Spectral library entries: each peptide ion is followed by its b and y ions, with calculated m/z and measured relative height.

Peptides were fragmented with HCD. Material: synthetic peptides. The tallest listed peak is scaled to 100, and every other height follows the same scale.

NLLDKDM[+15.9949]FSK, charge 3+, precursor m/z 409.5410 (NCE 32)
147.113 63 y1
228.134 21 b2
234.145 40 y2
381.213 24 y3
386.189 51 y6++
443.702 100 y7++
500.244 46 y8++
528.249 19 y4
643.276 48 y5
771.371 22 y6
886.398 35 y7

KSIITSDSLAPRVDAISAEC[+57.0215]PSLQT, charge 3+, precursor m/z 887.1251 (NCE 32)
120.066 19 y1
216.134 9 b2
248.124 65 y2
329.218 12 b3
361.208 11 y3
442.302 27 b4
543.350 10 b5
545.293 61 y5
630.382 6 b6
635.362 5 b12++
705.324 14 y6
742.409 22 b14++
745.409 16 b7
777.928 31 b15++
832.441 6 b8
834.470 80 b16++
877.986 43 b17++
913.505 56 b18++
945.525 11 b9
978.026 100 b19++
1016.562 16 b10
1058.041 79 b20++
1150.084 21 b22++
1206.626 6 b23++

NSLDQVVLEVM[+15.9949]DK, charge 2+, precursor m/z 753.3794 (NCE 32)
147.113 20 y1
202.082 62 b2
262.140 17 y2
315.166 49 b3
409.175 54 y3
430.193 24 b4
508.244 57 y4
558.252 13 b5
637.286 43 y5
657.320 12 b6
750.370 77 y6
756.389 2 b7
849.439 100 y7
948.507 44 y8
998.515 3 b9
1076.566 18 y9
1191.593 43 y10
1244.619 2 b11
1304.677 10 y11

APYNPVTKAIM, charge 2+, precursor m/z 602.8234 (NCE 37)
150.058 39 y1
169.097 100 b2
263.142 27 y2
332.160 29 b3
380.225 11 y7++
436.237 26 b8++
446.203 43 b4
462.274 32 y4
471.756 13 b9++
563.322 32 y5
642.325 15 b6
743.372 13 b7
759.443 49 y7
871.467 30 b8
873.486 13 y8
942.504 43 b9

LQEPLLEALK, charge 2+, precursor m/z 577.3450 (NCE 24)
147.113 3 y1
242.150 87 b2
260.197 1 y2
331.234 4 y3
371.193 43 b3
392.252 5 y7++
456.774 1 y8++
460.277 6 y4
520.803 12 y9++
573.361 3 y5
686.445 2 y6
694.413 1 b6
783.497 86 y7
823.456 1 b7
912.540 100 y8
1040.599 2 y9

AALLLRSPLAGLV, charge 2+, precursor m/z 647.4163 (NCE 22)
118.086 3 y1
143.081 2 b2
231.170 12 y2
256.166 13 b3
288.192 16 y3
359.229 9 y4
369.250 12 b4
468.305 3 b9++
482.334 6 b5
503.824 10 b10++
519.837 2 y10++
532.335 100 b11++
569.366 8 y6
576.379 6 y11++
588.877 92 b12++
638.435 19 b6
656.398 9 y7
725.467 9 b7
812.499 9 y8
925.583 12 y9
935.604 12 b9
1006.641 24 b10
1038.667 5 y10
1063.662 50 b11
1176.746 4 b12

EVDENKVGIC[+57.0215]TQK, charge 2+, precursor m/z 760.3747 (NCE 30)
147.113 17 y1
229.118 9 b2
275.171 13 y2
344.145 9 b3
376.219 17 y3
473.188 9 b4
524.284 9 y9++
536.250 43 y4
587.231 9 b5
588.806 17 y10++
646.319 48 y11++
649.334 9 y5
695.853 13 y12++
706.355 100 y6
715.326 9 b6
805.424 70 y7
814.394 26 b7
871.416 4 b8
933.519 22 y8
984.500 9 b9
1047.562 26 y9
1176.604 9 y10
1291.631 17 y11

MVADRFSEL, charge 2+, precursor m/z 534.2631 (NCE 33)
132.102 5 y1
231.116 12 b2
573.281 2 b5
651.346 8 y5
766.373 9 y6
807.382 3 b7
837.410 100 y7
936.479 28 y8